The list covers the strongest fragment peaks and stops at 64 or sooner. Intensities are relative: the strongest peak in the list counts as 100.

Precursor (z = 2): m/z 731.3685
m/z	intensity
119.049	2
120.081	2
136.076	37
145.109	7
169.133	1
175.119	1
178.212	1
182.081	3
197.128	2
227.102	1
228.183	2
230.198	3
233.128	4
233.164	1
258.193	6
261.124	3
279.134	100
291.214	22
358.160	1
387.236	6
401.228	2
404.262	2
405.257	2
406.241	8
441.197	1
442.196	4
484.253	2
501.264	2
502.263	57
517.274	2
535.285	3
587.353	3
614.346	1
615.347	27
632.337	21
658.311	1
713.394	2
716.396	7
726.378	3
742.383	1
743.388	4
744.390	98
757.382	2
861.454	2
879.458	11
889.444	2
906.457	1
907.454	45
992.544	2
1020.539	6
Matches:
  (itraq4)-LEDLEYLYPY (99%)
Theoretical neutral mass: 1460.7197 Da; Precursor error: +1.9 ppm; Matched intensity: 81%; Bonds covered: 9 of 9; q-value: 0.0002; Source protein: Fibronectin type III domain-containing protein 8 (Fndc8, Q9D2H8); Protein's organism: Mus musculus
Ions assigned: 136.076 (immonium Y) | 145.109 (intact tag) | 182.081 (y(1)) | 230.198 (a(1)) | 258.193 (b(1)) | 261.124 (y(2)-H2O) | 279.134 (y(2)) | 358.160 (internal EDL) | 387.236 (b(2)) | 442.196 (y(3)) | 484.253 (b(3)-H2O) | 502.263 (b(3)) | 587.353 (a(4)) | 615.347 (b(4)) | 716.396 (a(5)) | 726.378 (b(5)-H2O) | 744.390 (b(5)) | 879.458 (a(6)) | 889.444 (b(6)-H2O) | 907.454 (b(6)) | 992.544 (a(7)) | 1020.539 (b(7))

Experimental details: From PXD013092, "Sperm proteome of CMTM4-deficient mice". The sample material stems from Mus musculus. Conditions of this sample: material: sperm; itraq mix: Cmtm4 knockout and wild type. enzyme=trypsin. Note that the instrument was Q Exactive.